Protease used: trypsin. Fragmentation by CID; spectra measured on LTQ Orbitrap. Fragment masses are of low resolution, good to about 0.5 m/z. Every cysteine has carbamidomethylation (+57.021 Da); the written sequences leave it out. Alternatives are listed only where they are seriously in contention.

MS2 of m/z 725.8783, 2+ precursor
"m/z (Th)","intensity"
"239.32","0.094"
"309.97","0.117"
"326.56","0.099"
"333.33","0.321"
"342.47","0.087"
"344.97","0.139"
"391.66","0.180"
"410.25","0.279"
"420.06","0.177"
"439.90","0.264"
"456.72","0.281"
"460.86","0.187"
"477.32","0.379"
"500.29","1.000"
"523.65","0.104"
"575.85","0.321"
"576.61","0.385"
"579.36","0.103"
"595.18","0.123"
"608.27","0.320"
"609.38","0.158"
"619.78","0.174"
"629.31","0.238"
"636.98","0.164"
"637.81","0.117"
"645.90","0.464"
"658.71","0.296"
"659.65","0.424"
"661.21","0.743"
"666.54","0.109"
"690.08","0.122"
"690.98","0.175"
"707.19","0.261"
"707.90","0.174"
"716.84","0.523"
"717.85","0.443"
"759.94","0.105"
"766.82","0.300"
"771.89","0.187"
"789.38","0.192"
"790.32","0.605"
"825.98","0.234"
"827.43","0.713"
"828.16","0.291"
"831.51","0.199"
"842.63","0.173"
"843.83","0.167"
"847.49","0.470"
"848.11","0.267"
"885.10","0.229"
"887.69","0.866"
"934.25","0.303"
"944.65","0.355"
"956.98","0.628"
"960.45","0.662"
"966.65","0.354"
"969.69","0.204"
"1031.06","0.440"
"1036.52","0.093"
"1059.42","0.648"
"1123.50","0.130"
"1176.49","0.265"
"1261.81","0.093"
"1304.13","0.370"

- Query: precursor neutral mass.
  Using (m/z − 1.00728) × 2, the mass is 1449.742 Da.

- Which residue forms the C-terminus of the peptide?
  Lysine, i.e. K.

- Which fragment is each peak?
  420.06 is y_4 | 661.21 is y_6 | 716.84 is precursor-H2O 2+ | 790.32 is b_7 | 831.51 is y_8 | 960.45 is y_9 | 1059.42 is y_10

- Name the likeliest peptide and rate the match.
  YDIVEAVLQSGEK
Conf.: 0.99

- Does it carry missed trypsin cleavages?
  Zero missed sites.